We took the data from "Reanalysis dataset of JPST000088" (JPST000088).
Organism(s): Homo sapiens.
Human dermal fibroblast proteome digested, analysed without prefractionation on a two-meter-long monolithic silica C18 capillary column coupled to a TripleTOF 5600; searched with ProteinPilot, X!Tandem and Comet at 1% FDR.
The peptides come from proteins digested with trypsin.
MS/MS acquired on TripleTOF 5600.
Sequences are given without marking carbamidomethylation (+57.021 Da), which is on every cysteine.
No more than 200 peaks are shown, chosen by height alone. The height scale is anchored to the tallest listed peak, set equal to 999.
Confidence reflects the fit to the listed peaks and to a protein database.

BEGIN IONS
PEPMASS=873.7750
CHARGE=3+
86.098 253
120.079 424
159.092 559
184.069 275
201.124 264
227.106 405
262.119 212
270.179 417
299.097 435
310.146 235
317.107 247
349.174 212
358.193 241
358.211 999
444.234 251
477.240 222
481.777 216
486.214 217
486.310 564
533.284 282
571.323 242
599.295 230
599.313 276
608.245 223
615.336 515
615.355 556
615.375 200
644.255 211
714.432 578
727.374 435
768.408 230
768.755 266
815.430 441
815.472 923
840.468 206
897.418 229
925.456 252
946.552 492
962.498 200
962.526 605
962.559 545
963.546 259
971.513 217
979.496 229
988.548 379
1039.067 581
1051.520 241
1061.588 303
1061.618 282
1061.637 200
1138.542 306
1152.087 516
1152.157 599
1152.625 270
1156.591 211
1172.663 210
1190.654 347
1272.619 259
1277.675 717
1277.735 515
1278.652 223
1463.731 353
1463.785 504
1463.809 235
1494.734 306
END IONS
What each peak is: y(4) = 358.211; y(8) = 815.472; y(12) = 1277.675; y(9) = 962.526; y(19)²⁺ = 1039.067; y(7) = 714.432; y(5) = 486.310; Imm-W = 159.092; y(6) = 615.355; y(21)²⁺ = 1152.087; b(4)-H2O = 299.097; Imm-F = 120.079; y(18)²⁺ = 988.548; y(13) = 1463.731; y(11) = 1190.654; b(12)-H2O = 1138.542; y(10) = 1061.588; b(3)-H2O = 184.069; internal-TV = 201.124; y(24)-H2O²⁺ = 1272.619; Imm-L/I = 86.098; b(4) = 317.107; internal-EVFT = 477.240; y(9)²⁺ = 481.777; b(7) = 644.255
Peptide call: GGSDPETTGIQIWSEVFTVEKPGGK, 0.99
Modified residues: none
Intensity explained: 48%
Bonds covered: 13 of 24
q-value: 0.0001
Species: Homo sapiens
Order not fixed by the main ion series: G1-D4, P5-E6, T8-I12, P22-K25